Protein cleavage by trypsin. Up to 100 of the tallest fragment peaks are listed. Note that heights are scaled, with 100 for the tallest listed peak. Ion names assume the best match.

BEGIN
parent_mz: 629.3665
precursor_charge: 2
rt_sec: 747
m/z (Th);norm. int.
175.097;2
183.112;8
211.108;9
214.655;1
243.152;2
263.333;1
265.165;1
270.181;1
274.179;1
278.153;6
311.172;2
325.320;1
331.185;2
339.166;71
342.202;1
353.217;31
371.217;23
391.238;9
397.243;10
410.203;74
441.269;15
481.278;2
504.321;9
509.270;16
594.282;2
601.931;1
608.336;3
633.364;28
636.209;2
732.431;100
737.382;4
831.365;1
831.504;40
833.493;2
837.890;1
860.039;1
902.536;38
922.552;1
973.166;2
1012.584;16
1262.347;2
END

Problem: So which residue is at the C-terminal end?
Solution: Lysine (K)

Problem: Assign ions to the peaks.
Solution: 211.108 -> b2-NH3, 270.181 -> int AVV, 278.153 -> y2, 339.166 -> b3-NH3, 342.202 -> int VEI, 391.238 -> y3, 410.203 -> b4-NH3, 441.269 -> int VVEI, 504.321 -> y4, 509.270 -> b5-NH3, 608.336 -> b6-NH3, 633.364 -> y5, 732.431 -> y6, 737.382 -> b7-NH3, 831.504 -> y7, 902.536 -> y8, 1012.584 -> y9-H2O

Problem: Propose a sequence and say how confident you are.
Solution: QVQAVVEILMK (very high)

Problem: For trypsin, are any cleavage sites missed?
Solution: No, none.

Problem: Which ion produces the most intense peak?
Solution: Ion y6 is the peak at m/z 732.431: the last 6 residues (VEILMK), charge 1+.

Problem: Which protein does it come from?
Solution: Aconitate hydratase B (B0X69_05940, A0A4Y4WVG8, Helicobacter pylori), residues 30 to 40 (shared; other genes: 3).